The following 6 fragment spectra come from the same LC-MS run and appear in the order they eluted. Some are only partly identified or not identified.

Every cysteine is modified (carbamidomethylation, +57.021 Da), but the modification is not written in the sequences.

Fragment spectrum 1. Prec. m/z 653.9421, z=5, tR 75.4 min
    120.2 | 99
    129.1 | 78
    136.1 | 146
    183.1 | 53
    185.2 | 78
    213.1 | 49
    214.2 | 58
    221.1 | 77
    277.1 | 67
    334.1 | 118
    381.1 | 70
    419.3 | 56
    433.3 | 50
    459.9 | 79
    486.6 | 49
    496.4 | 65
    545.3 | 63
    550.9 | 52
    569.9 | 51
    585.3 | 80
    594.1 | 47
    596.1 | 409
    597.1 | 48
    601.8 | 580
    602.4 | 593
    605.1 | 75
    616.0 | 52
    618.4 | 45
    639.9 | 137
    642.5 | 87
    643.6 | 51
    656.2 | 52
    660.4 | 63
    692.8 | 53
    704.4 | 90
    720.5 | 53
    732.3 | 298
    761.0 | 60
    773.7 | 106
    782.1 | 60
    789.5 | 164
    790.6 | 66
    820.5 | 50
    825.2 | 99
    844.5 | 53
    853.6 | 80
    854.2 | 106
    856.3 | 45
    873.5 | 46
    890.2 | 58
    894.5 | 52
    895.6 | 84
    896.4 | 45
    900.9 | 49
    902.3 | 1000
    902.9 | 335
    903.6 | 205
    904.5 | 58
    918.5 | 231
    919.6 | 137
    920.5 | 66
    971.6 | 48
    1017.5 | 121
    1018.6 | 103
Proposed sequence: VRLTN(deam)GFEVIGYIPGEGHNLQEHSVVMIR (fairly confident)
Peaks accounted for: 120.2 (F immonium), 136.1 (Y immonium), 185.2 (b_3²⁺), 419.3 (y_3), 459.9 (b_8²⁺), 585.3 (b_5), 601.8 (y_16³⁺), 642.5 (b_6), 704.4 (y_6), 732.3 (y_12²⁺ or b_13²⁺), 789.5 (b_7), 790.6 (b_7+i), 825.2 (y_14²⁺), 853.6 (y_15²⁺), 902.3 (y_16²⁺), 902.9 (b_17²⁺), 918.5 (b_8), 919.6 (b_8+i), 1017.5 (b_9)

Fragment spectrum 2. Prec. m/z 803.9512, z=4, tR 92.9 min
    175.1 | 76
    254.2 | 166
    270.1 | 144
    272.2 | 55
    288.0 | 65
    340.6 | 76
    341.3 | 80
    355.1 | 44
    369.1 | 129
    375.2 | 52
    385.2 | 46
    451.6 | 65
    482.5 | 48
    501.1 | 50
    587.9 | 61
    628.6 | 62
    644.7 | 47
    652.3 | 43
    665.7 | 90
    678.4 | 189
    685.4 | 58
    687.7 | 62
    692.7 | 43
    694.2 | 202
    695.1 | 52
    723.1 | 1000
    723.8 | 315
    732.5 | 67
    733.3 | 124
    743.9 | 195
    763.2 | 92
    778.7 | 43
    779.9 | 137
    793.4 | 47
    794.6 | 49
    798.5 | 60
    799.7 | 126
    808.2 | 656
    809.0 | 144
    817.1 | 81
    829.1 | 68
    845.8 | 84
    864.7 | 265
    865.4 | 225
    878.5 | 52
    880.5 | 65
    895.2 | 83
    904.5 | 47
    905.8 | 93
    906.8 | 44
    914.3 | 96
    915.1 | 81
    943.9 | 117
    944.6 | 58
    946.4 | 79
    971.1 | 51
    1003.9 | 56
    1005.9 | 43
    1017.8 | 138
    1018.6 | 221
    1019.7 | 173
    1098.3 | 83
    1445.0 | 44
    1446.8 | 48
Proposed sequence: GTLLPRPGILPGDVVLGLPSSGVHSN(deam)GFSLVR (confident)
Peaks accounted for: 175.1 (y_1), 254.2 (b_3-H2O), 272.2 (b_3), 385.2 (b_4), 482.5 (b_5), 644.7 (b_13²⁺), 678.4 (y_6), 694.2 (b_14²⁺), 723.1 (y_14²⁺), 743.9 (b_15²⁺), 779.9 (y_15²⁺), 793.4 (y_7), 808.2 (y_16²⁺), 864.7 (y_17²⁺), 880.5 (y_8), 914.3 (y_18²⁺), 943.9 (y_28³⁺), 1017.8 (y_9), 1018.6 (b_10), 1019.7 (b_10+i), 1098.3 (y_22²⁺), 1445.0 (y_14)

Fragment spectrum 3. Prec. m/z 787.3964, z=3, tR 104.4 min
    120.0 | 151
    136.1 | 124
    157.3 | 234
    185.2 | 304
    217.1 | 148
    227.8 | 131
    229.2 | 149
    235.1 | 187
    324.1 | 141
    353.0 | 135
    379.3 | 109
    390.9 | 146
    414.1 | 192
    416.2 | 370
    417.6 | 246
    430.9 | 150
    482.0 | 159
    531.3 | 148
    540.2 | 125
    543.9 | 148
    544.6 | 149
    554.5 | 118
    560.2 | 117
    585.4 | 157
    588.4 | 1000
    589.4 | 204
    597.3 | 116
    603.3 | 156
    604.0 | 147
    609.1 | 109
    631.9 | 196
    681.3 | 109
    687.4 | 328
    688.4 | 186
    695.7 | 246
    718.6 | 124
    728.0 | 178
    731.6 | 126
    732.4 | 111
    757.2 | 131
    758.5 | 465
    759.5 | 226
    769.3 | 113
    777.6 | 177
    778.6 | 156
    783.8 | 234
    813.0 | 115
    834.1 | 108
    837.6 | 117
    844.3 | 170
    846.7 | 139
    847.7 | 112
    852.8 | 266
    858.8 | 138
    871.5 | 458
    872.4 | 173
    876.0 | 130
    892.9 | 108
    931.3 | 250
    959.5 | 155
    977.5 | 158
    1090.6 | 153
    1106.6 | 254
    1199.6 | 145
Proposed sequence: N(deam)FGQEAEVTEVGQVLAVGDGIAR (leaning) / NFGQ(deam)EAEVTEVGQVLAVGDGIAR (doubtful)
Peaks accounted for, taking the likeliest candidate: 120.0 (F immonium), 229.2 (y_2-NH3), 235.1 (a_2), 416.2 (y_4), 531.3 (y_5), 560.2 (b_5-NH3), 588.4 (y_6), 589.4 (y_6+i), 603.3 (b_11²⁺), 631.9 (b_12²⁺), 687.4 (y_7), 688.4 (y_7+i), 758.5 (y_8), 759.5 (y_8+i), 837.6 (b_16²⁺), 871.5 (y_9), 872.4 (y_9+i), 892.9 (y_18²⁺), 959.5 (b_9-H2O), 977.5 (b_9), 1106.6 (b_10)

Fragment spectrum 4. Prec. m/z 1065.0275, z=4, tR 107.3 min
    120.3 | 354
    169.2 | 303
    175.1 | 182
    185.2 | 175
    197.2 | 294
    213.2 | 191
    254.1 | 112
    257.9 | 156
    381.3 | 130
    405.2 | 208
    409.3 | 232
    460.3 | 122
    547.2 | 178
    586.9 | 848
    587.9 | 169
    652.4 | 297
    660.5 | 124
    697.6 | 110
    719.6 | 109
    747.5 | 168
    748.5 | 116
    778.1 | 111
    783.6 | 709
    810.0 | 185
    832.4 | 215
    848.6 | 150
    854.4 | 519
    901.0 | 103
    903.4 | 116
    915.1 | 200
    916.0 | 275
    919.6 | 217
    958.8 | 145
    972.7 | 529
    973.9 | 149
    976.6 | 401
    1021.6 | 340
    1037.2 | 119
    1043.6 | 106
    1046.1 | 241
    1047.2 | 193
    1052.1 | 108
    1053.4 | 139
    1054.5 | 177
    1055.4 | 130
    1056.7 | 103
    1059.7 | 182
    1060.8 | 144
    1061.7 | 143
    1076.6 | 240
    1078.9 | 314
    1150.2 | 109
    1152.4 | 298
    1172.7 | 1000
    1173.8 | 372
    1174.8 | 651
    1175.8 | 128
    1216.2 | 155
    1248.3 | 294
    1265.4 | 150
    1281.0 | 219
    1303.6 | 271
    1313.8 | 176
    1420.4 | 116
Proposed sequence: VLPVPMMNIVNGGAHADNPIDFQEFM(ox)VMPVGATSLSDAVR with an M+1 precursor (tentative) / VLPVPMM(ox)NIVNGGAHADNPIDFQEFMVMPVGATSLSDAVR with an M+1 precursor (doubtful) / VLPVPM(ox)MNIVNGGAHADNPIDFQEFMVMPVGATSLSDAVR with an M+1 precursor (doubtful) / VLPVPMMNIVN(deam)GGAHADNPIDFQEFM(ox)VMPVGATSLSDAVR (doubtful)
Peaks accounted for, taking the likeliest candidate: 120.3 (F immonium), 175.1 (y_1), 185.2 (a_2), 213.2 (b_2), 409.3 (b_4), 460.3 (y_4), 547.2 (y_5), 586.9 (y_12²⁺), 652.4 (y_13²⁺), 660.5 (y_6), 747.5 (y_7), 848.6 (y_8), 916.0 (b_18²⁺), 919.6 (y_9), 976.6 (y_10), 1076.6 (b_10-H2O), 1078.9 (b_21²⁺), 1152.4 (b_22²⁺), 1172.7 (y_12), 1173.8 (y_12+i), 1216.2 (b_23²⁺), 1281.0 (b_24²⁺), 1303.6 (y_13)

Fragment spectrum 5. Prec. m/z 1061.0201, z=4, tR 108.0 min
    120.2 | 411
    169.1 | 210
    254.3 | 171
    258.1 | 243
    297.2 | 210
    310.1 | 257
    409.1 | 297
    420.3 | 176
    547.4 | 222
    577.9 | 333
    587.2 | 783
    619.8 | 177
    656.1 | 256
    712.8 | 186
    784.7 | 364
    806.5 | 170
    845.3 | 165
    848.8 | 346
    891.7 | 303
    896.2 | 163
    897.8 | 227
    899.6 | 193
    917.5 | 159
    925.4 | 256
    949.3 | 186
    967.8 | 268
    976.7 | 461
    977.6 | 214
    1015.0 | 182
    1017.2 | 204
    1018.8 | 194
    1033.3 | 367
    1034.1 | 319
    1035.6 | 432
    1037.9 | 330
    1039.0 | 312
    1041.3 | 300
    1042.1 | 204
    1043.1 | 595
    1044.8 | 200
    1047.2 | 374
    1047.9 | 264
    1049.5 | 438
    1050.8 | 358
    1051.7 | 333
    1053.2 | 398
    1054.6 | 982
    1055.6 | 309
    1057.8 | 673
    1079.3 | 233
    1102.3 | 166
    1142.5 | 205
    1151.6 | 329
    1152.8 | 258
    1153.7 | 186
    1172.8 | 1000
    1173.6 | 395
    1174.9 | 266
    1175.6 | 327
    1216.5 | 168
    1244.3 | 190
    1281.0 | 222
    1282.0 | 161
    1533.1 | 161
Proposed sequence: VLPVPMMNIVN(deam)GGAHADNPIDFQEFMVMPVGATSLSDAVR (leaning) / VLPVPMMNIVNGGAHADN(deam)PIDFQEFMVMPVGATSLSDAVR (doubtful)
Peaks accounted for, taking the likeliest candidate: 120.2 (F immonium), 547.4 (y_5), 587.2 (y_12²⁺), 848.8 (y_8), 976.7 (y_10), 977.6 (y_10+i), 1043.1 (y_19²⁺), 1079.3 (b_21²⁺), 1172.8 (y_12), 1173.6 (y_12+i)

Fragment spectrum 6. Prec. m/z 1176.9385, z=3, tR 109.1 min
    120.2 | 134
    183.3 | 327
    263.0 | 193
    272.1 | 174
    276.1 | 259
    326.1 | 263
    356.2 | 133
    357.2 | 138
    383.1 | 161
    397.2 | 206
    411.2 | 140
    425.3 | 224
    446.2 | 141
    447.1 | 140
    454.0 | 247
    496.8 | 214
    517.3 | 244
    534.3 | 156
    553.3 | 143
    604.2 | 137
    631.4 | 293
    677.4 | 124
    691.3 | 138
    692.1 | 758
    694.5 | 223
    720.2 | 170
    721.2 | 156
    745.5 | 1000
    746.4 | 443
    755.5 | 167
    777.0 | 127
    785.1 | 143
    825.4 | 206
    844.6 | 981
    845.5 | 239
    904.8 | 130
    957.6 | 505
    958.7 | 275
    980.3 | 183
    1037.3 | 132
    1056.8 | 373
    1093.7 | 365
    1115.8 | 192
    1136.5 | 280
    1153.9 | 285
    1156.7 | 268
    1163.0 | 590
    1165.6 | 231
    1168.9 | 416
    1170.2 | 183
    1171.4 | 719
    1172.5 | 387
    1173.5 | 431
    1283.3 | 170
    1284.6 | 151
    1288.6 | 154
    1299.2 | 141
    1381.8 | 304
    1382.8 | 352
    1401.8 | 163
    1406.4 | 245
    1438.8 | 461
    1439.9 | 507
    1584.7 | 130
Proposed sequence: FDVGDLASCEAGIKAIEAELGPIDVLVNNAGITR with an M+1 precursor (tentative)
Peaks accounted for: 120.2 (F immonium), 263.0 (b_2), 276.1 (y_2), 446.2 (y_4), 517.3 (y_5), 534.3 (b_5), 631.4 (y_6), 720.2 (y_14²⁺), 745.5 (y_7), 746.4 (y_7+i), 844.6 (y_8), 845.5 (y_8+i), 957.6 (y_9), 958.7 (y_9+i), 980.3 (b_19-H2O²⁺), 1056.8 (y_10), 1153.9 (y_22²⁺), 1165.6 (b_11), 1170.2 (b_23-H2O²⁺), 1284.6 (y_12), 1381.8 (y_13), 1438.8 (y_14), 1439.9 (y_14+i)

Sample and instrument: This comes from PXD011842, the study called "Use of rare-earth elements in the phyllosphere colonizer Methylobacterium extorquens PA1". This one is from Methylorubrum extorquens PA1. Peptides were produced with trypsin as the protease. Instrument used: Orbitrap Fusion. Fragmentation used: HCD. Fragments were measured at unit resolution, so match them within 0.5 m/z.